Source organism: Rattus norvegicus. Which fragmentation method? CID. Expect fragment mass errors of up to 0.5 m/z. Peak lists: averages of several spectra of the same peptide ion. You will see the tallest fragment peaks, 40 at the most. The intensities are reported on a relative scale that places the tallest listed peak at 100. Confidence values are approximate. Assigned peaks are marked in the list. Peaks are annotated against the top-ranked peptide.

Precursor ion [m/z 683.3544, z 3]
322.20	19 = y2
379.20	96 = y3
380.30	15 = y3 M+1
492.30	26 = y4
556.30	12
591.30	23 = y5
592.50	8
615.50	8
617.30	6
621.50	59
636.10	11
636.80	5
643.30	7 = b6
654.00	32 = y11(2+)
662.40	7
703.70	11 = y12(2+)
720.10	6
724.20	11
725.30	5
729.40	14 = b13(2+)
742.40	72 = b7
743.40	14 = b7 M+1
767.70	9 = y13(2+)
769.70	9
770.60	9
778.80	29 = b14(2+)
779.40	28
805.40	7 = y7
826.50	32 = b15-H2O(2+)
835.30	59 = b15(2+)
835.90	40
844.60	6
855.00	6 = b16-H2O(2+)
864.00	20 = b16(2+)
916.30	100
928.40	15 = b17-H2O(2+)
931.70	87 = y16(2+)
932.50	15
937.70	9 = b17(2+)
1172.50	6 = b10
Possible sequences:
1. SVPTEEVPFWADVVLGFR - 99%
Mods: none
Monoisotopic mass: 2047.0415 Da
Explained intensity: 64%
Species: Rattus norvegicus
Order not shown by the fragments: S1-V2, P3-E5, P8-W10, D12-V13